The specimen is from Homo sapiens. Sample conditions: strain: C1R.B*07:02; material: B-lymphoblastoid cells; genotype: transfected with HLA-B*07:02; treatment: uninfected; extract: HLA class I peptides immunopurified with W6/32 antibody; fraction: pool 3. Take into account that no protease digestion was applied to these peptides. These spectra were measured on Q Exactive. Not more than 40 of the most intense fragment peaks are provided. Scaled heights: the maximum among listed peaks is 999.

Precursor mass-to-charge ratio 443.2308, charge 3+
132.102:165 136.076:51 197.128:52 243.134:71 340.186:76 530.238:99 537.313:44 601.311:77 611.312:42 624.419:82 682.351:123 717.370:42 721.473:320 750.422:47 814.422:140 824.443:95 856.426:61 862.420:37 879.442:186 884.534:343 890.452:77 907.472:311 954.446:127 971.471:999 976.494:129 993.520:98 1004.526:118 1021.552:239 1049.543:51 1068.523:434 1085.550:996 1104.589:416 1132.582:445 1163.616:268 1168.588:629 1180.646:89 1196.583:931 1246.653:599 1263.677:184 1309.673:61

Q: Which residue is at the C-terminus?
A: Leucine or isoleucine (L/I).

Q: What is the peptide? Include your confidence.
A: M[Oxidation]PREVARDPQL [99%]

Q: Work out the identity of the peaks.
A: 971.47 (b8), 1196.58 (b10), 1168.59 (a10), 1132.58 (b10-CH4SO), 1068.52 (b9), 907.47 (b8-CH4SO), 1163.62 (y10-NH3), 132.10 (y1), 954.45 (b8-NH3), 682.35 (y6-NH3), 1004.53 (b9-CH4SO), 530.24 (b4), 1180.65 (y10), 340.19 (y3-NH3), 243.13 (y2-NH3), 611.31 (y5-NH3)

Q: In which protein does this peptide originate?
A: Ankyrin repeat and SOCS box protein 8 (ASB8, Q9H765), residues 226 to 236.

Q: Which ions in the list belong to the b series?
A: b4, b8, b9 and b10.

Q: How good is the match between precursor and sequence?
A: Computed m/z 443.2311, giving -0.6 ppm error.